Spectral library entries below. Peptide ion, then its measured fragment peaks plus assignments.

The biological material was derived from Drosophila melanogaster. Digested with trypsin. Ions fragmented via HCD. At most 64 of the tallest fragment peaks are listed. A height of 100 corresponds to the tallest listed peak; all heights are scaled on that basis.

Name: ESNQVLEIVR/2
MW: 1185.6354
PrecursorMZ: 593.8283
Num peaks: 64
101.072 6 Imm-Q
102.056 10 a1
104.054 7
110.072 13
120.081 72
129.067 11
129.103 38
133.061 12
136.076 29
143.118 9
147.113 9
157.134 10
159.092 9
166.087 8
171.077 8
171.113 11
175.120 29 y1
185.129 7
187.072 7
197.129 8
199.072 11 b2-H2O
199.181 9
200.140 9
201.124 6
209.231 26
209.244 50
215.140 22
219.113 7
226.083 8
242.150 8
242.187 6
243.110 13
243.135 19
271.105 11
274.189 16 y2
295.104 9
303.387 7
303.409 13
313.115 15 b3-H2O
324.120 13
330.143 17 internal SNQ
387.273 17 y3
390.149 20
424.148 8
441.175 18 b4-H2O
478.195 8
495.221 8
516.315 36 y4
540.243 7 b5-H2O
629.401 100 y5
673.333 6
702.443 11
703.445 12
728.469 52 y6
830.505 7
831.504 11
832.521 9
833.533 11
839.499 7 y7-NH3
843.459 12
844.464 18
856.529 16 y7
944.594 8
970.569 8 y8
Estimated confidence: 99%

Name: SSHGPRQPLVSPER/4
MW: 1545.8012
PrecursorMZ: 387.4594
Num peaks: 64
101.072 26 Imm-Q
110.072 48 Imm-H
120.082 21
124.040 10
129.103 78
130.066 19
130.087 27
136.076 60
147.113 32
157.098 9
158.093 8 y1-NH3
159.092 13
172.109 28
173.129 21
175.120 88 y1
183.150 9
188.038 9
199.181 41
200.104 11
201.112 33 y3++
205.065 16
211.494 38
211.506 9
226.119 8 internal QP
227.176 11
233.130 9
242.150 13
244.167 40
244.628 10 y4++
247.109 14
251.643 10
273.135 10
288.655 8
303.402 13
304.163 23 y2
311.508 9
312.132 8 b3
375.687 85 b7++
379.726 13
384.190 10 y3-NH3
393.724 11
401.216 100 y3
410.216 8
424.214 47 b8++
445.280 12
446.275 15
456.248 11
460.229 15
461.273 12
466.758 41
471.223 8 y4-NH3
480.756 43 b9++
488.249 85 y4
531.289 8
546.266 95
569.330 10
574.362 40
587.318 36 y5
621.385 11
645.397 16
649.379 10
659.349 20
750.366 24 b7
960.507 13 b9
Estimated confidence: 99%

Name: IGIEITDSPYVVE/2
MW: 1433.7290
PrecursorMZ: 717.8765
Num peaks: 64
101.072 12
102.056 23 Imm-E
104.054 15
110.072 29
120.081 69
129.103 44
130.051 28 y1-H2O
130.087 16
136.076 65 Imm-Y
143.119 18 a2
147.077 13
147.113 22
148.061 100 y1
157.134 20
159.092 18
169.134 35
171.114 26 b2
171.150 15
175.120 24
185.129 16
187.072 13
189.092 19
197.129 32
199.145 14
200.140 12
201.125 18
211.144 14
215.140 41
216.098 13
228.135 15
242.150 21
243.135 44
244.167 15
247.130 99 y2
247.144 12
261.125 16
268.166 15
300.156 20 internal GIE
301.188 42
302.151 76
302.176 21
303.183 51
303.402 70
319.123 56
347.118 34
360.193 15 internal PYV
413.241 32 b4
416.139 14
434.151 14
498.329 12
548.285 41
583.286 18
663.300 12
663.356 12
675.496 23
702.380 12
811.424 17 b8-H2O
829.430 25 b8
895.480 20
926.486 12 b9
1071.538 19 b10-H2O
1088.538 28
1089.548 52 b10
1251.647 14
Estimated confidence: 99%

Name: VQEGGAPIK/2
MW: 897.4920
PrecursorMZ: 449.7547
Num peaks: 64
101.072 13 Imm-Q
104.054 9
110.072 20
115.022 9
117.103 50
120.081 26
129.066 7
129.103 51 y1-H2O
130.050 7
130.087 22 y1-NH3
136.076 20
147.077 16
147.113 40 y1
150.059 19
160.043 13
170.046 12
172.109 10
175.120 24
183.113 9
183.150 22
185.165 7
187.072 28
194.082 13
200.140 10 a2
201.124 29
204.099 65
209.104 15
210.807 34
210.820 10
210.829 10
210.838 8
211.109 32 b2-NH3
211.145 10
212.042 6
213.087 5
219.150 54
221.096 20
228.135 49 b2
229.119 32
241.083 7
247.145 23
258.109 6
260.198 7 y2
264.073 28
303.167 6
303.406 10
304.166 5
355.126 8
357.251 70 y3
371.181 5
391.216 18 y8-H2O++
426.163 6
428.289 7 y4
485.309 5 y5
542.332 51 y6
576.318 6
617.326 18
653.367 20 y7-H2O
671.375 100 y7
689.421 8
699.382 13
741.357 8
782.407 38 y8-NH3
799.436 12 y8
Estimated confidence: 99%